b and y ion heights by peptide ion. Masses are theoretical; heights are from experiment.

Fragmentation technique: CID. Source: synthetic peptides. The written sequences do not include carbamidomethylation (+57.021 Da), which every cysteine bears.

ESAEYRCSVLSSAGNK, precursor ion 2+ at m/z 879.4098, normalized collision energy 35
(261.16; 3) [y_2]
(318.18; 8) [y_3]
(389.21; 16) [y_4]
(417.16; 5) [b_4]
(476.25; 19) [y_5]
(492.20; 1) [b_8^2]
(511.75; 1) [y_10^2]
(563.28; 38) [y_6]
(589.80; 5) [y_11^2]
(641.79; 2) [b_11^2]
(671.33; 75) [y_12^2]
(676.36; 40) [y_7]
(736.33; 12) [b_6]
(749.34; 2) [b_14^2]
(771.37; 14) [y_14^2]
(775.43; 9) [y_8]
(806.36; 16) [b_15^2]
(814.89; 100) [y_15^2]
(862.46; 33) [y_9]
(896.36; 8) [b_7]
(983.39; 8) [b_8]
(1022.49; 15) [y_10]
(1082.46; 42) [b_9]
(1178.59; 16) [y_11]
(1195.54; 75) [b_10]
(1282.57; 27) [b_11]
(1341.66; 11) [y_12]
(1369.61; 15) [b_12]
(1440.64; 31) [b_13]
(1497.66; 15) [b_14]
(1611.71; 12) [b_15]

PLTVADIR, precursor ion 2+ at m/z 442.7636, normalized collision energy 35
(175.12; 2) [y_1]
(211.14; 19) [b_2]
(288.20; 100) [y_2]
(312.19; 9) [b_3]
(403.23; 4) [y_3]
(411.26; 6) [b_4]
(474.27; 17) [y_4]
(482.30; 3) [b_5]
(573.34; 13) [y_5]
(597.32; 70) [b_6]
(674.38; 75) [y_6]
(787.47; 6) [y_7]

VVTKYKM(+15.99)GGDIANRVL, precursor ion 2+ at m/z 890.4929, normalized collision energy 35
(428.29; 7) [b_4]
(501.31; 13) [y_4]
(572.35; 20) [y_5]
(591.35; 33) [b_5]
(676.85; 7) [y_12^2]
(685.44; 100) [y_6]
(719.45; 20) [b_6]
(740.90; 33) [y_13^2]
(775.41; 20) [b_14^2]
(791.42; 60) [y_14^2]
(800.46; 13) [y_7]
(824.95; 80) [b_15^2]
(840.96; 20) [y_15^2]
(857.48; 13) [y_8]
(914.51; 47) [y_9]
(1061.54; 47) [y_10]
(1095.55; 47) [b_10]
(1189.64; 40) [y_11]
(1208.63; 13) [b_11]
(1352.70; 40) [y_12]